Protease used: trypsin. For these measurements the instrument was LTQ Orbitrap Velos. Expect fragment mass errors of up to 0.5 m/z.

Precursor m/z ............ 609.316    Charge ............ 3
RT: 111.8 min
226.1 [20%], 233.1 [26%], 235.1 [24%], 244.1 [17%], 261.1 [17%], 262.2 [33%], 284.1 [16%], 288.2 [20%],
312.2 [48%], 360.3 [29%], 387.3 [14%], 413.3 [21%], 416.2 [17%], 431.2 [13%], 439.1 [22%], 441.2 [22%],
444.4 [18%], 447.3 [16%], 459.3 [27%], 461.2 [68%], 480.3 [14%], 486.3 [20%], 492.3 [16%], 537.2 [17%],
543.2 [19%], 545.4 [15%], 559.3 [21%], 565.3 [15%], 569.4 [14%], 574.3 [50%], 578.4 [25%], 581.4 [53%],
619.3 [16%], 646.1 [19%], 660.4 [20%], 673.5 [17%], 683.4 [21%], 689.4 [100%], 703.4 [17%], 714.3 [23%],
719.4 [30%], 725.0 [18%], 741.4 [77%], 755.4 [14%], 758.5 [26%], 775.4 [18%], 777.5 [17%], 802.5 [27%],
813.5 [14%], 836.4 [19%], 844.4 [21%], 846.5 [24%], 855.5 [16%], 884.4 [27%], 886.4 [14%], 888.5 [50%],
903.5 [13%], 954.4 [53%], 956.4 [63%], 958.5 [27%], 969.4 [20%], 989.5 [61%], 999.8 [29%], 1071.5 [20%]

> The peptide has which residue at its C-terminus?
R, arginine.

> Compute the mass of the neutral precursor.
From (m/z − 1.00728) × 3 we get 1824.926 Da.

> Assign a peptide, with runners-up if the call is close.
1) SVPHAAC[Carbamidomethyl]LSTLDLTANR - 0.99

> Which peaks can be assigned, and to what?
b3 (284.1); y3 (360.3); y4 (461.2); b5 (492.3); b11++ (569.4); y5 (574.3); b13++ (683.4); y6 (689.4); y13++ (703.4); b14-H2O++ (725.0); y7 (802.5); b8 (836.4); y8 (903.5)

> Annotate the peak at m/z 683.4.
m/z 683.4 is due to b13++, that is, the first 13 residues (SVPHAACLSTLDL), charge 2+.

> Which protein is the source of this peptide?
Leucine Rich Repeat/Leucine Rich repeat, putative (CGC20_13080, A0A3Q8II72), residues 204 to 220.

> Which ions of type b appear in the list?
b3, b5, b8, b11 and b13.